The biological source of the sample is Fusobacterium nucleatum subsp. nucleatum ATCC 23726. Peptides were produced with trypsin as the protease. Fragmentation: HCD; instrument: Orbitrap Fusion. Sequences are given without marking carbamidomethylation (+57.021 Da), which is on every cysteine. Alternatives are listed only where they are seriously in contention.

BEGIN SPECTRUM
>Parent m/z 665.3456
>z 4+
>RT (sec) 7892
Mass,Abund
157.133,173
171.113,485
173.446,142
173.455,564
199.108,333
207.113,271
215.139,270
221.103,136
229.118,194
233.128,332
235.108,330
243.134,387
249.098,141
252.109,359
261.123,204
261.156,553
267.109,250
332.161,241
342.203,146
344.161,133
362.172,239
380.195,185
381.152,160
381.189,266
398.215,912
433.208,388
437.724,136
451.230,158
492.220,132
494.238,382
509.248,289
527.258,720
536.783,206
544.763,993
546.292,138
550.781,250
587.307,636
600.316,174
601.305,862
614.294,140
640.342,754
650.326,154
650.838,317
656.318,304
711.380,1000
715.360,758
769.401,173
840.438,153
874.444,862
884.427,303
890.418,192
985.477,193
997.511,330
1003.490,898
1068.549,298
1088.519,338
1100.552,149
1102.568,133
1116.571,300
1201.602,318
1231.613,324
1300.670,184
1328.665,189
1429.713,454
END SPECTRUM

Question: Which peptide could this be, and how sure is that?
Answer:
  TPYAIAYHGNIVEILEYAIEHNK | confident

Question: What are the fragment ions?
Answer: 171.113 a2, 199.108 b2, 207.113 internal YA-CO, 215.139 internal EI-CO, 229.118 internal VE, 233.128 internal PY-CO, 235.108 internal YA, 243.134 internal EI, 249.098 internal EH-H2O, 252.109 internal HN, 261.123 internal PY, 261.156 y2, 267.109 internal EH, 332.161 internal PYA, 342.203 internal IVE, 344.161 b3-H2O, 362.172 b3, 380.195 internal IEH, 381.152 internal EHN, 381.189 y3-NH3, 398.215 y3, 433.208 b4, 437.724 y7++, 451.230 internal AIEH, 494.238 internal IEHN, 509.248 y4-H2O, 527.258 y4, 544.763 b10++, 546.292 b5, 601.305 b11++, 640.342 y5, 650.838 b12++, 711.380 y6, 715.360 b13++, 874.444 y7, 985.477 y8-H2O, 1003.490 y8, 1088.519 b10, 1116.571 y9, 1201.602 b11, 1300.670 b12, 1429.713 b13

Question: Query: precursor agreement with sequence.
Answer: Taking 665.3445 as the calculated m/z, the error equals +1.6 ppm.

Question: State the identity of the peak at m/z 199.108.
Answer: The m/z 199.108 peak is b2, meaning the first 2 residues (TP), charge 1+.

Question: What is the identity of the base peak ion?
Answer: Assignment for m/z 711.380: y6, i.e. the last 6 residues (AIEHNK), charge 1+.